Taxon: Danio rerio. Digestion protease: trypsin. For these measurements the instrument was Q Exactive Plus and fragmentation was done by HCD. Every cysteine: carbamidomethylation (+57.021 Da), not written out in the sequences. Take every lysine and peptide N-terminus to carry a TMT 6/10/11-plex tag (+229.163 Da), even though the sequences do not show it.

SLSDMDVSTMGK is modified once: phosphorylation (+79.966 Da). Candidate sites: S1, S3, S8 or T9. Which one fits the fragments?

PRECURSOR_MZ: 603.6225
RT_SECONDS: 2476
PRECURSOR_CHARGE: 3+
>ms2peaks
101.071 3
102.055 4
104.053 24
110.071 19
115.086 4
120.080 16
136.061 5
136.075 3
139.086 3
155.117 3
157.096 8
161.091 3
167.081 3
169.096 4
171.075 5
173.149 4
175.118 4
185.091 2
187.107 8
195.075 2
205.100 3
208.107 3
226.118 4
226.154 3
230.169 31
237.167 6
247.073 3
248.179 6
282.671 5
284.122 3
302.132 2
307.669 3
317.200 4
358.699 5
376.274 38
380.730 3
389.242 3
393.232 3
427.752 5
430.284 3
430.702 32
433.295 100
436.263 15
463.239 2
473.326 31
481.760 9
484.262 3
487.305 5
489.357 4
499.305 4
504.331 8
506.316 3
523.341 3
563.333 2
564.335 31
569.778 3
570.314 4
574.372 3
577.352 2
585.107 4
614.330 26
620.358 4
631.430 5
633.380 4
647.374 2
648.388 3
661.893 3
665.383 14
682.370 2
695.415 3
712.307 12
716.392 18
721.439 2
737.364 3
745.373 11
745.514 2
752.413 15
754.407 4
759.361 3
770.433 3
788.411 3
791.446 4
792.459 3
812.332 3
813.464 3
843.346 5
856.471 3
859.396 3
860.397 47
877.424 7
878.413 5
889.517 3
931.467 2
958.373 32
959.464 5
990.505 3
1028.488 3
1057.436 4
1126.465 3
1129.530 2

It is S3, and not S1, that fits b1 at 317.200 and b2 at 430.284. The ions b4 at 712.307, y5 at 752.413 and b6 at 958.373 fit S3 and not S8. y4 at 665.383, y5 at 752.413 and b6 at 958.373 can be explained by S3 but not by T9. Site assignment: S3 (SLS[Phospho]DMDVSTMGK).

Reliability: very high, 99%
Peaks accounted for: imm(M) (104.053), int(VS-H2O) (169.096), int(VS) (187.107), cleaved tag (230.169), int(DM) (247.073), y3²⁺ (282.671), int(DVS-H2O) (284.122), int(DVS) (302.132), b1 (317.200), y1 (376.274), b2 (430.284), y2 (433.295), b3-H3PO4 (499.305), y3 (564.335), b4-H3PO4 (614.330), y4-H2O (647.374), y4 (665.383), b4 (712.307), b5-H3PO4 (745.373), y5 (752.413), b5 (843.346), b6-H3PO4 (860.397), b6 (958.373), b7-H3PO4 (959.464), b7 (1057.436), b8-H2O (1126.465)